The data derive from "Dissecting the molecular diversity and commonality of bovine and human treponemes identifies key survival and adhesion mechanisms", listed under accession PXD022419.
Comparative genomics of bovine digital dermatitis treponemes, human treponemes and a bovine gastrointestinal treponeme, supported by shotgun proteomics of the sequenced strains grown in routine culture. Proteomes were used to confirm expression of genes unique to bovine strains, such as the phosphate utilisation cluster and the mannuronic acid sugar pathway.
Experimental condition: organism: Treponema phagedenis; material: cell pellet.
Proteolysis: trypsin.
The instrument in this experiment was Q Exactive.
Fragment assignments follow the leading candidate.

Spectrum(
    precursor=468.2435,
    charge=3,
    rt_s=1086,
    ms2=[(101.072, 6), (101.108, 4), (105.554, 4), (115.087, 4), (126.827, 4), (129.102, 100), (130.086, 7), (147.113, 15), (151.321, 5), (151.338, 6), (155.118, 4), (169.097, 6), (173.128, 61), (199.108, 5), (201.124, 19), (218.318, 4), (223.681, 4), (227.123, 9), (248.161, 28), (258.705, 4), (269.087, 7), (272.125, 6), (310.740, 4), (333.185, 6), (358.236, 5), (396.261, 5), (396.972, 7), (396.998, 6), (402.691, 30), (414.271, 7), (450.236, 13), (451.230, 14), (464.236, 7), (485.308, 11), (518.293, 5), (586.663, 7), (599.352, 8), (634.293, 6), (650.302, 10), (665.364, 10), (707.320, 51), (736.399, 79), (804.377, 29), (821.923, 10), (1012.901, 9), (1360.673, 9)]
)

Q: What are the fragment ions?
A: 101.11 (a1), 129.10 (y1-H2O), 130.09 (y1-NH3), 147.11 (y1), 248.16 (y2), 396.26 (b4-H2O), 402.69 (y8++), 414.27 (b4), 464.24 (y4), 485.31 (b5), 599.35 (b6), 650.30 (y6), 707.32 (y7), 736.40 (b8-NH3), 804.38 (y8)

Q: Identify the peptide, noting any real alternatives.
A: KLTAANPGGESETK
Assignment confidence: 99%

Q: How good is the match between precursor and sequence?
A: Theoretical m/z 468.2439; mass error -0.9 ppm.